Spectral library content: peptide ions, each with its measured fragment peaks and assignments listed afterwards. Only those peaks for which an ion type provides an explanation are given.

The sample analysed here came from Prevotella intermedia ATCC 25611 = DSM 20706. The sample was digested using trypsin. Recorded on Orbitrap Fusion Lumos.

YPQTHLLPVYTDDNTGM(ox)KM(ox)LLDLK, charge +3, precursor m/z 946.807
110.07|30.52% immonium H
129.10|87.74% y1-H2O
130.09|35.96% y1-NH3
136.08|94.34% immonium Y
147.11|72.02% y1
169.13|34.89% internal PV-CO
197.13|31.37% internal PV
211.14|12.22% internal LP
216.10|11.66% internal NT
223.16|13.94% internal HL-CO
226.12|23.14% internal PQ
233.13|24.22% a2
239.11|15.34% internal TH
251.15|28.74% internal HL
260.20|99.56% y2
261.12|28.96% b2
327.17|12.31% internal PQT
352.20|23.46% internal THL
360.19|11.43% internal PVY
364.23|12.68% internal HLL
367.17|11.25% internal QTH
371.17|11.78% b3-H2O
375.22|39.58% y3
389.18|15.25% b3
464.23|15.94% internal PQTH
472.22|10.52% b4-H2O
488.31|19.15% y4
490.23|15.41% b4
577.31|27.69% internal PQTHL
599.29|11.15% a5
601.39|14.79% y5
627.29|26.66% b5
690.39|38.53% internal PQTHLL
691.29|9.99% internal PVYTDD
712.38|30.86% a6
722.36|18.53% b6-H2O
740.37|55.42% b6
748.43|11.03% y6
825.46|21.20% a7
835.45|16.52% b7-H2O
853.46|100.00% b7
925.47|19.03% p-CH4SO³⁺
961.49|20.40% y17-CH4SO²⁺
993.48|12.85% y17²⁺
1016.58|17.16% y9-CH4SO
1049.58|32.18% b9
1080.57|12.30% y9
Reliability: 0.99

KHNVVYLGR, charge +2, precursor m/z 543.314
84.08|20.13% immonium K-NH3
86.10|3.69% immonium L/I
101.11|3.44% a1
110.07|38.13% immonium H
136.08|3.44% immonium Y
158.09|1.95% y1-NH3
175.12|7.23% y1
215.12|2.20% y2-NH3
232.14|3.15% y2
238.17|1.61% a2
248.15|2.66% b2-H2O
249.14|5.44% b2-NH3
252.11|13.78% internal HN
266.16|12.73% b2
313.19|1.99% internal NVV
345.23|2.16% y3
351.18|4.91% internal HNV
362.20|2.10% b3-H2O
363.18|2.81% b3-NH3
380.21|2.39% b3
462.25|1.63% b4-NH3
470.76|3.59% y8-NH3²⁺
491.27|2.31% y4-NH3
508.29|11.32% y4
534.31|6.29% p-H2O²⁺
534.81|10.63% p-NH3²⁺
578.34|1.75% b5
607.36|25.98% y5
706.43|29.10% y6
803.45|5.30% y7-NH3
820.47|100.00% y7
854.50|1.64% b7
957.53|17.65% y8
Reliability: 0.99

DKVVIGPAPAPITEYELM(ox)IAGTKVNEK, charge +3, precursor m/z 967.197
129.10|94.34% y1-H2O
136.08|60.21% immonium Y
141.10|27.61% internal PA-CO
147.11|30.35% y1
155.08|24.71% internal GP
169.10|42.26% internal PA
171.15|71.83% internal VV-CO
199.14|63.96% internal VV
226.12|70.12% b2-H2O
244.13|72.90% b2
266.15|22.24% internal PAP
315.20|25.17% a3
325.19|78.61% b3-H2O
337.19|26.56% internal PAPA
343.20|99.56% b3
379.23|30.83% internal PAPI
390.20|57.42% y3
441.24|25.85% internal PITE
442.27|85.50% b4
489.27|40.06% y4
527.36|26.12% a5
555.35|62.06% b5
612.37|31.71% b6
617.36|79.74% y5
780.46|23.91% b8
948.55|37.87% b10
976.52|45.29% y17²⁺
1028.57|48.29% b11-NH3
1060.57|100.00% y19²⁺
1106.61|27.61% y10
1144.61|41.36% y21²⁺
1173.12|85.16% y22²⁺
1229.66|39.40% y23²⁺
1741.89|30.05% y15
Reliability: 0.90

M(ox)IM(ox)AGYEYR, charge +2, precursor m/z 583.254
86.10|30.62% immonium L/I
102.05|7.07% immonium E
136.08|22.60% immonium Y
175.12|29.93% y1
197.13|11.93% b2-CH4SO
233.13|100.00% a2
261.13|20.07% b2
321.16|8.36% y2-NH3
338.18|42.43% y2
344.16|18.18% b3-CH4SO
408.16|14.44% b3
467.23|11.96% y3
551.26|13.02% p-CH4SO²⁺
630.29|11.39% y4
687.31|38.13% y5
758.35|79.83% y6
841.38|83.15% y7-CH4SO
905.38|64.26% y7
954.47|7.16% y8-CH4SO
1018.47|6.93% y8
Reliability: 0.99

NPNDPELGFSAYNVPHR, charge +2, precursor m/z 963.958
175.12|20.47% y1
184.11|8.50% a2
194.09|4.48% b2-H2O
195.08|14.98% b2-NH3
199.11|6.56% internal PE-CO
212.10|25.49% b2
227.10|22.85% internal PE
230.08|3.63% internal ND
235.12|5.80% internal PH
295.15|2.31% y2-NH3
308.14|5.63% b3-H2O
309.12|11.91% b3-NH3
326.15|4.95% b3
327.13|38.75% internal PND
340.19|8.49% internal PEL
342.13|8.03% internal DPE
392.20|13.11% y3-NH3
397.21|3.87% internal PELG
409.23|62.21% y3
423.16|7.03% b4-H2O
424.15|20.34% b4-NH3
441.17|21.63% b4
508.30|9.67% y4
521.20|2.62% b5-NH3
544.27|2.29% internal PELGF
553.23|5.06% internal PNDPE
605.31|2.68% y5-NH3
622.34|8.59% y5
650.24|7.12% b6-NH3
666.31|2.61% internal PNDPEL
667.27|3.36% b6
743.87|6.25% y13²⁺
780.35|2.24% b7
785.40|13.26% y6
856.44|13.49% y7
906.94|3.09% y16²⁺
907.44|3.81% y16²⁺ iso1
943.47|29.79% y8
1090.54|20.41% y9
1130.54|4.30% y10-NH3
1147.56|79.93% y10
1260.65|33.42% y11
1371.68|4.00% y12-H2O
1389.69|10.32% y12
1468.73|3.83% y13-H2O
1469.72|8.21% y13-NH3
1486.74|100.00% y13
1584.75|2.78% y14-NH3
1601.77|15.34% y14
1715.81|5.91% y15
Reliability: 0.99